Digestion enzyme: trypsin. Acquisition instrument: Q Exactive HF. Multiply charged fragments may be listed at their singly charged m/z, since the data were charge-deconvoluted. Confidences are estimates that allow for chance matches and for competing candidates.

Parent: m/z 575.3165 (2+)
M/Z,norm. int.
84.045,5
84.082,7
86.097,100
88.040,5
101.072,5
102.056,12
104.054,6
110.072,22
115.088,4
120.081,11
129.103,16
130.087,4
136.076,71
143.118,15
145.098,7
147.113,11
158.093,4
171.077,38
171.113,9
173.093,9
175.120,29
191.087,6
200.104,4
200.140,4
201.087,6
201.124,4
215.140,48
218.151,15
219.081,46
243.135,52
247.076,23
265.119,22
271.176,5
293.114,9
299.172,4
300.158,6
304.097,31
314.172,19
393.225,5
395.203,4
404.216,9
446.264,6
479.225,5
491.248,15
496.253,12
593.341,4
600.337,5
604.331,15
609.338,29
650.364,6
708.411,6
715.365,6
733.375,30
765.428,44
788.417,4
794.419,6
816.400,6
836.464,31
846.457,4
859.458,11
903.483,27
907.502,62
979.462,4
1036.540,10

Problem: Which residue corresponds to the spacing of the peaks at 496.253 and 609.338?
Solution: gap=113.085; residue=leucine or isoleucine (L/I); residue mass=113.084

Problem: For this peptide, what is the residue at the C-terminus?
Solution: R = arginine.

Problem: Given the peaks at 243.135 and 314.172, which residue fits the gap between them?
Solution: The gap comes to 71.037. The residue that fits is alanine (A), residue mass 71.037.

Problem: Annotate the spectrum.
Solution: 175.120 (y_1 +R) | 395.203 (y_3 +GY) | 496.253 (y_4 +T) | 609.338 (y_5 +I) | 708.411 (y_6 +V) | 765.428 (y_7 +G) | 836.464 (y_8 +A) | 907.502 (y_9 +A) | 1036.540 (y_10 +E) | 243.135 (b_2 +LE) | 314.172 (b_3 +A) | 158.093 (y_1-NH3) | 479.225 (y_4-NH3) | 215.140 (a_2) | 173.093 (internal EA-CO) | 200.104 (internal AAG) | 201.087 (internal EA) | 299.172 (internal AAGV) | 84.045 (imm. E-H2O) | 86.097 (imm. L/I) | 102.056 (imm. E) | 136.076 (imm. Y)

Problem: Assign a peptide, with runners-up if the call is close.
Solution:
1) LEAAGVITGYR [0.99]

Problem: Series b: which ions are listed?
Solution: b2 and b3.

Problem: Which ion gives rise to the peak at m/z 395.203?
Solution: Identity of m/z 395.203: y_3 - the last 3 residues (GYR), charge 1+.

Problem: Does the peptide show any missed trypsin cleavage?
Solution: Missed sites: 0.

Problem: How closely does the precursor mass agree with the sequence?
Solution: -0.5 ppm, based on a calculated m/z of 575.3168.